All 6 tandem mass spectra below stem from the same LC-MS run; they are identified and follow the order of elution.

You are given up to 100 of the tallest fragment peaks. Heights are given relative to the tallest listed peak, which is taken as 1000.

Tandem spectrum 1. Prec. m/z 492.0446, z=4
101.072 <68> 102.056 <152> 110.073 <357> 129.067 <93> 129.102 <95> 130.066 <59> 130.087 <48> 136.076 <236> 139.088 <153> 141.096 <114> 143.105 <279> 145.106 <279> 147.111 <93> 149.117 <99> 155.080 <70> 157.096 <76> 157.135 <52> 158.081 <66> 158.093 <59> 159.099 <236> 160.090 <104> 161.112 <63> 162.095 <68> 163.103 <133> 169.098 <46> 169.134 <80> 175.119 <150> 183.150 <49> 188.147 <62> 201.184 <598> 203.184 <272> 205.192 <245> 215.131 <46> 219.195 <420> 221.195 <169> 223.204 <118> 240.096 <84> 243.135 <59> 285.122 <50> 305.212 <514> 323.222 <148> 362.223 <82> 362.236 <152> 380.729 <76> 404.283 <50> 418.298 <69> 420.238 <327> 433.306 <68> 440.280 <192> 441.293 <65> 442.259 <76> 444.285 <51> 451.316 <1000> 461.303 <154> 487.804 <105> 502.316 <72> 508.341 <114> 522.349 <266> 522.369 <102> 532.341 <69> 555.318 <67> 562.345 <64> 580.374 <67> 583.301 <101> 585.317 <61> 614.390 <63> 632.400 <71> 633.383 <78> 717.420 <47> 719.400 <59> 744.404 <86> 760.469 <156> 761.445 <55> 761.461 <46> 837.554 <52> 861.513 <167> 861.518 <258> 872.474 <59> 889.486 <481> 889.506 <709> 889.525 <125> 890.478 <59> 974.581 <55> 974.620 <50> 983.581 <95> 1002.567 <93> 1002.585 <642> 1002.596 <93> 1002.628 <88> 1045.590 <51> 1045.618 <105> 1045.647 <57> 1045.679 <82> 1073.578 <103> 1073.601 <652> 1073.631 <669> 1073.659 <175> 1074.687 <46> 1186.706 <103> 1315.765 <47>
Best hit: [+304.2054]-RVAEELALEQAK[+304.2054] 99%
Precursor error: -1.2 ppm | Bonds covered: 8 of 11 | From protein: Coiled-coil-helix-coiled-coil-helix domain containing 3 (CHCHD3, A0ABI7WKS1) | Residues: 65-76 | Measured neutral mass: 1964.149 Da | Order not shown by the fragments: R1-E4
Marked peaks:
101.072	immonium Q
102.056	immonium E
305.212	intact tag
380.729	b4^2
433.306	y1-18
451.316	y1
522.349	y2
614.390	b3-17
632.400	y3-18
633.383	y3-17
744.404	y11-17^2
760.469	b4
761.445	y4-18
861.513	a5
872.474	b5-17
889.506	b5
1002.585	b6
1073.631	b7
1186.706	b8
1315.765	b9

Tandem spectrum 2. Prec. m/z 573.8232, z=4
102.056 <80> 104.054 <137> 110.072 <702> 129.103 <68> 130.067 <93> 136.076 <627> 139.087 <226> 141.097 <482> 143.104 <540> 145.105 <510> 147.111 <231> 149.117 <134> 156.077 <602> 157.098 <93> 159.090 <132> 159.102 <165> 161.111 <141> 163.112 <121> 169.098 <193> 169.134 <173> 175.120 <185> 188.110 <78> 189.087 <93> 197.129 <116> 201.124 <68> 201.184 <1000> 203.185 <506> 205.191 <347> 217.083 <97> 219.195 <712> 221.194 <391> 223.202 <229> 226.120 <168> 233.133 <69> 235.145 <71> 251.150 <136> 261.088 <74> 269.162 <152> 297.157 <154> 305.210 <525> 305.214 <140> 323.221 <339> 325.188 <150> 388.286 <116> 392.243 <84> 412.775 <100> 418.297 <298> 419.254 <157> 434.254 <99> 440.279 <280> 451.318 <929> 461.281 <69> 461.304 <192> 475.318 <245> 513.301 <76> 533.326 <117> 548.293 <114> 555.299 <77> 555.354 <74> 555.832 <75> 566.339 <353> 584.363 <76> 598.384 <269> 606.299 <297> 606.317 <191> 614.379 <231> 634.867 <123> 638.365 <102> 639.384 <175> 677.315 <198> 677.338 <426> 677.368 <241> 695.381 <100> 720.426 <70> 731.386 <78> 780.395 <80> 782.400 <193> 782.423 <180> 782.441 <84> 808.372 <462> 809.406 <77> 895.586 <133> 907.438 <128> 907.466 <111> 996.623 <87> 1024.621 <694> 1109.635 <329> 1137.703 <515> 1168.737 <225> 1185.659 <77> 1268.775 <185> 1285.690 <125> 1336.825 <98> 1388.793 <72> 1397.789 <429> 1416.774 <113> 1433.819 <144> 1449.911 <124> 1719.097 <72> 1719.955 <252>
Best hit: [+304.2054]-SK[+304.2054]AELMEISEDK[+304.2054] 99%
Precursor error: -7.6 ppm | Bonds covered: 11 of 11 | From protein: Small RNA binding exonuclease protection factor La (SSB, A0ABI7ZJN1) | Residues: 75-86 | Measured neutral mass: 2291.264 Da | Order not shown by the fragments: none
Marked peaks:
102.056	immonium E
104.054	immonium M
305.210	intact tag
392.243	b1
412.775	b2^2
451.318	y1
566.339	y2
634.867	b6^2
677.368	y3-18
695.381	y3
782.423	y4
895.586	b3
996.623	a4
1024.621	b4
1137.703	b5
1397.789	b7

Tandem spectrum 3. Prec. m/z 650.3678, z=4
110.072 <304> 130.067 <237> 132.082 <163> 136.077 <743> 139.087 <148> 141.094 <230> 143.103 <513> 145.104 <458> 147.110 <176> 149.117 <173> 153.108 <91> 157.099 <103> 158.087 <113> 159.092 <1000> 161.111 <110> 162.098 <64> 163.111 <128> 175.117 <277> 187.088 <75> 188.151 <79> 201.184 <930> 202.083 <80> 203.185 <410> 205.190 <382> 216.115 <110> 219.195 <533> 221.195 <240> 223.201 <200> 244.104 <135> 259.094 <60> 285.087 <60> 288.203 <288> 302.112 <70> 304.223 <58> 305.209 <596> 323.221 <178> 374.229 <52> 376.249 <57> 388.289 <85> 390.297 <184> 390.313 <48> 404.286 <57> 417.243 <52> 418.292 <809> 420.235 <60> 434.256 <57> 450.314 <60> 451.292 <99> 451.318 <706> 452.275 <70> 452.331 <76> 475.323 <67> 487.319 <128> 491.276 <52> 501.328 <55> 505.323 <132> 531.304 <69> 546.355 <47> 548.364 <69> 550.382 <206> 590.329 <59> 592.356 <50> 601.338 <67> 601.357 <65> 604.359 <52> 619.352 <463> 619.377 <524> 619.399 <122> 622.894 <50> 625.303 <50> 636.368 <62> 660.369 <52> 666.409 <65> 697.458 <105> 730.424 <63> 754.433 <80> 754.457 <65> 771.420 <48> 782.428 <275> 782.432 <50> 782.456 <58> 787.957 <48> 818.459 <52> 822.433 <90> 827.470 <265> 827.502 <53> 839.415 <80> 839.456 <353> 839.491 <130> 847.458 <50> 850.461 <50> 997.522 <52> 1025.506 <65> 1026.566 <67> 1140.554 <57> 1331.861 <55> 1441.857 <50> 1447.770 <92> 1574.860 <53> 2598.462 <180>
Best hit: [+304.2054]-LGEK[+304.2054]DTSLYRPALEELR 99%
Precursor error: -8.4 ppm | Bonds covered: 9 of 16 | From protein: 26S proteasome non-ATPase regulatory subunit 2 (PSMD2, A0ABI7YNY0) | Residues: 63-79 | Measured neutral mass: 2597.442 Da | Order not shown by the fragments: K4-D5, T6-R10, A12-E14
Marked peaks:
136.077	immonium Y
175.117	y1
288.203	y2
305.209	intact tag
390.297	a1
417.243	y3
418.292	b1
475.323	b2
604.359	b3
730.424	y6
827.470	y7
1447.770	y12
2598.462	p

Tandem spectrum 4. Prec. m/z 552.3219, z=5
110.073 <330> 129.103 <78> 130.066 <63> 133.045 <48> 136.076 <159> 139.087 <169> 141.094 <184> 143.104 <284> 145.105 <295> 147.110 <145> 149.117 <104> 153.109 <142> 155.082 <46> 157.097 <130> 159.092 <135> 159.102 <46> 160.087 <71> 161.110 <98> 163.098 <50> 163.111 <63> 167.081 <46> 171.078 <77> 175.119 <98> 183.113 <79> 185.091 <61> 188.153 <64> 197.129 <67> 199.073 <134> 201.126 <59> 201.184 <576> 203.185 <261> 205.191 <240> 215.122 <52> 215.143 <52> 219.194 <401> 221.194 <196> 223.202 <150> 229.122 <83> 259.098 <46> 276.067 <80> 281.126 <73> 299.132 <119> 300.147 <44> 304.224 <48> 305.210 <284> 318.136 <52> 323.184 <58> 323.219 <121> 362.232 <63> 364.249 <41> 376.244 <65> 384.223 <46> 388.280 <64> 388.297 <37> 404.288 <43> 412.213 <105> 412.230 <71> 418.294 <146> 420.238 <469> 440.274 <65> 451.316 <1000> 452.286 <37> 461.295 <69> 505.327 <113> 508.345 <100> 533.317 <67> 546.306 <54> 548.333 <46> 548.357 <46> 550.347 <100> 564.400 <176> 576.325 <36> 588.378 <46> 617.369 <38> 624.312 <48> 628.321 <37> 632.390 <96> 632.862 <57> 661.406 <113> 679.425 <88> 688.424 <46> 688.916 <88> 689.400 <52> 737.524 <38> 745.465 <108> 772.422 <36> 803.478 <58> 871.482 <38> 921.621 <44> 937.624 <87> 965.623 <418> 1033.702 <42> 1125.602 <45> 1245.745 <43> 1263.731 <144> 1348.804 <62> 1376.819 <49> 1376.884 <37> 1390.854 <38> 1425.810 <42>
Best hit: [+304.2054]-DLK[+304.2054]PSNLLINTTC[+57.0215]DLK[+304.2054] 99%
Precursor error: -5.2 ppm | Bonds covered: 9 of 15 | From protein: Mitogen-activated protein kinase (MAPK3, A0ABI7ZVT5) | Residues: 166-181 | Measured neutral mass: 2756.573 Da | Order not shown by the fragments: P4-N6, I9-C13
Marked peaks:
299.132	PSN internal
305.210	intact tag
420.238	b1
451.316	y1
505.327	a2
533.317	b2
564.400	y2
632.390	b6^2
661.406	y3-18
679.425	y3
688.916	b7^2
745.465	b8^2
937.624	a3
965.623	b3
1245.745	b6-18
1263.731	b6
1376.819	b7

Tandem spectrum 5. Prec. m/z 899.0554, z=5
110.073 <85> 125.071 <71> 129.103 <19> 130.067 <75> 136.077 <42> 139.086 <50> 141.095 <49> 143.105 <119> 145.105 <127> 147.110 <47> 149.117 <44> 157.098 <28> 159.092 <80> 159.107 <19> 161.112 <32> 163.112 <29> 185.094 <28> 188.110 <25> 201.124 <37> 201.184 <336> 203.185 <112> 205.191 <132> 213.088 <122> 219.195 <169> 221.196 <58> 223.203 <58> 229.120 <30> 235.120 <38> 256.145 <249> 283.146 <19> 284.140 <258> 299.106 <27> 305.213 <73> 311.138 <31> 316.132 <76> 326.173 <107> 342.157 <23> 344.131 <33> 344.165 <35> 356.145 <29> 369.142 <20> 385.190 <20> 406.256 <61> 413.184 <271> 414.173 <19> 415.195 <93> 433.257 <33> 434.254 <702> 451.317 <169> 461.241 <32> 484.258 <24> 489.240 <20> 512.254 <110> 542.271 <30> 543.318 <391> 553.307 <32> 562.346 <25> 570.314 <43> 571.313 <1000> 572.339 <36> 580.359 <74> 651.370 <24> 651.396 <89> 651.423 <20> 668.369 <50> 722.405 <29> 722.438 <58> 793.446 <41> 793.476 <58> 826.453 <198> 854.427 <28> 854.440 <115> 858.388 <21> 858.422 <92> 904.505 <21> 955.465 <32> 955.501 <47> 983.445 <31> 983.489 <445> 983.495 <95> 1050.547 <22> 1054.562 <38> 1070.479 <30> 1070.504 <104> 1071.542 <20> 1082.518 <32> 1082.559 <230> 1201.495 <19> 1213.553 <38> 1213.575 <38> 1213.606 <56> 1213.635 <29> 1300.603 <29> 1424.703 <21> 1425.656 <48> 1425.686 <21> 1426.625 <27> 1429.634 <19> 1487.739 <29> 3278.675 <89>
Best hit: [+304.2054]-EHPWEVMPDLYFYRDPEEIEK[+304.2054]EEQAAAEK[+304.2054] 90%
Precursor error: -2.3 ppm | Bonds covered: 13 of 28 | From protein: Small ribosomal subunit protein uS2 (RPSA, A0ABI7WWY9) | Residues: 192-220 | Measured neutral mass: 4490.241 Da | Order not shown by the fragments: P8-D9, L10-Q24
Marked peaks:
110.073	immonium H
136.077	immonium Y
159.092	immonium W
185.094	PD-28 internal
201.124	EV-28 internal
213.088	PD internal
229.120	EV internal
235.120	HP internal
256.145	PW-28 internal
283.146	YF-28 internal
284.140	PW internal
305.213	intact tag
311.138	YF internal
316.132	WE internal
326.173	PDL internal
356.145	PEE internal
406.256	a1
413.184	PWE internal
415.195	WEV internal
434.254	b1
451.317	y1
512.254	PWEV internal
543.318	a2
553.307	b2-18
562.346	y2-18
571.313	b2
580.359	y2
651.396	y3
668.369	b3
722.438	y4
793.476	y5
826.453	a4
854.440	b4
904.505	y6-17
955.501	a5
983.489	b5
1054.562	a6
1082.559	b6
1213.606	b7
1425.686	b9
3278.675	y22

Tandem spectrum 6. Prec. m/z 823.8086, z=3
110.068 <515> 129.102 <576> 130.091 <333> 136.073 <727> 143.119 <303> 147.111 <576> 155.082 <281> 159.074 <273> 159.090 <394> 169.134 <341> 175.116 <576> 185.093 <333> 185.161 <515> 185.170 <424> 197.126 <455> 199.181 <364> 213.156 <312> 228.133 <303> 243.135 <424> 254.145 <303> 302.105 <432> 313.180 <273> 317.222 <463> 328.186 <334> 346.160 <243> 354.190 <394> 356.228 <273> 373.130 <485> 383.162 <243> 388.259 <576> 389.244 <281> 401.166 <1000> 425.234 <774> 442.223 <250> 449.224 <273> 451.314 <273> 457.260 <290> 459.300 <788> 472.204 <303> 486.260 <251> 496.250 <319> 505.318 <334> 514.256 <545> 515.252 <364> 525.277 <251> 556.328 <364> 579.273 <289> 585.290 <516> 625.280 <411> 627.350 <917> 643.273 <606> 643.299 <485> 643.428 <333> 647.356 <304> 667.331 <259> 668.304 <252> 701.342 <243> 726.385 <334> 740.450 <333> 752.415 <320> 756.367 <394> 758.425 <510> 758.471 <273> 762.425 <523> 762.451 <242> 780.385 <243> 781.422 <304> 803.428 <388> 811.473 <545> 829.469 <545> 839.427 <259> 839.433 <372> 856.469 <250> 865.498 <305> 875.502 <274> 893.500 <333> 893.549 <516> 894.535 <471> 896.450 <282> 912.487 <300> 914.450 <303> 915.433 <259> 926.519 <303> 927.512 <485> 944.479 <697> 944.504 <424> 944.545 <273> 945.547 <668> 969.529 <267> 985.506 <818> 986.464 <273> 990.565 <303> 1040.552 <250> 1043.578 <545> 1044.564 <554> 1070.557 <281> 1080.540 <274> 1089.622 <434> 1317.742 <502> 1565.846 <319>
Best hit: [+304.2054]-SISTSLPVLDLIDAIAPNAVR 90%
Precursor error: -4.7 ppm | Bonds covered: 11 of 20 | From protein: Plastin 1 (PLS1, A0ABI7YV17) | Residues: 640-660 | Measured neutral mass: 2468.404 Da | Order not shown by the fragments: S1-I2, S3-L6, L9-D10, P17-V20
Marked peaks:
175.116	y1
505.318	b2
556.328	y5
627.350	y6
740.450	y7
762.425	b5-18
811.473	y8
875.502	b6-18
893.500	b6
926.519	y9
990.565	b7
1089.622	b8
1317.742	b10

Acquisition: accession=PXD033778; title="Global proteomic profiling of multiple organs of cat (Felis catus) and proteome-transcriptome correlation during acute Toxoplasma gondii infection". Origin (species): Felis catus. Experimental condition: time: 7 days post-infection. Peptides were produced with trypsin as the protease. What were the spectra measured on? TripleTOF 5600.